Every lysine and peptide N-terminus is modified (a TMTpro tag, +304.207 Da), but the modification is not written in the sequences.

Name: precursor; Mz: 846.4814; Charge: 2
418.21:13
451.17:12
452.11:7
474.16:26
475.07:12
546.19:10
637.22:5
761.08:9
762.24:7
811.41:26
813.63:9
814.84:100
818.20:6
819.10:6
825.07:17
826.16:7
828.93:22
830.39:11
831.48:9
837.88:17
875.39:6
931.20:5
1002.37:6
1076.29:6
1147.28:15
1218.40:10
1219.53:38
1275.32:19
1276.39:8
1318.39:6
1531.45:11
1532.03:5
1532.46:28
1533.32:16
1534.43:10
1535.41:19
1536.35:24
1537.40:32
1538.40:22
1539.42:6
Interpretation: LQSQLQTDVSLR
Certainty: 0.90
Formula: C66[13C]7H127N19[15N]2O24
Theoretical neutral mass: 1690.9538 Da
Intensity explained: 14%
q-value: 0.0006
Ions assigned: 474.16 is y4; 818.20 is y7; 931.20 is y8; 418.21 is b1; 546.19 is b2; 761.08 is b4; 1002.37 is b6; 1218.40 is b8

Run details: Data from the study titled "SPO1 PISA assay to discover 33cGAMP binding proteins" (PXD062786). This one is from Bacillus phage SPO1. Protein cleavage by trypsin. Spectra from Orbitrap Eclipse, fragmentation method CID. Fragment masses are of low resolution, good to about 0.5 m/z.